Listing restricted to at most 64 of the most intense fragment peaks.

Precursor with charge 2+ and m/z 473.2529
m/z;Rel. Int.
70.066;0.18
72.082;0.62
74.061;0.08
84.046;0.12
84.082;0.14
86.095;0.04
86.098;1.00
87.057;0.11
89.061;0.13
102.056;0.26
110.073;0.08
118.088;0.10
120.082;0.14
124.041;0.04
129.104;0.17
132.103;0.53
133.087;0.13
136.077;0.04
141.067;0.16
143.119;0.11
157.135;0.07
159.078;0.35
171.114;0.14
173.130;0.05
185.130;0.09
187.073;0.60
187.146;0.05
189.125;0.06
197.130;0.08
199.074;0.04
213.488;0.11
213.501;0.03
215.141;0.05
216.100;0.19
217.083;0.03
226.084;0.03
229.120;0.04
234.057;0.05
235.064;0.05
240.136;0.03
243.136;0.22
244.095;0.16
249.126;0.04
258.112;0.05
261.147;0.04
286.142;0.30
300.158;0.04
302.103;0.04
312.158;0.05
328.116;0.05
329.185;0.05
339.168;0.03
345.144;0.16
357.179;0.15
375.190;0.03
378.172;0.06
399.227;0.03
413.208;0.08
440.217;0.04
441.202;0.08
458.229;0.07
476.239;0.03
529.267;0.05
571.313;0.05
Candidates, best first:
1) LDQTLNEL: more likely than not
2) GEVALTNEL: less likely
3) AVDATIDQL: less likely
The fragments do not clearly separate these candidates.
Observed mass: 944.491 Da
Assigned peaks, assuming the first: 74.061 = imm(T) | 84.046 = imm(E-H2O) | 86.098 = imm(L/I) | 87.057 = imm(N) | 102.056 = imm(E) | 132.103 = y1 | 229.120 = b2 | 243.136 = y2-H2O | 261.147 = y2 | 329.185 = a3 | 339.168 = b3-H2O | 345.144 = internal-DQT | 357.179 = b3 | 375.190 = y3 | 440.217 = b4-H2O | 441.202 = b4-NH3 | 458.229 = b4 | 571.313 = b5

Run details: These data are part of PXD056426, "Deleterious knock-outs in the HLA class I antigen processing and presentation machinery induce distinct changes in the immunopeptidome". The sample was sourced from Homo sapiens. Experimental condition: strain: HAP1; material: cultured cells; extract: HLA class I immunopeptides (W6/32 immunoprecipitation). These peptides were analyzed without prior protease digestion. MS/MS on Q Exactive HF, fragmentation by HCD.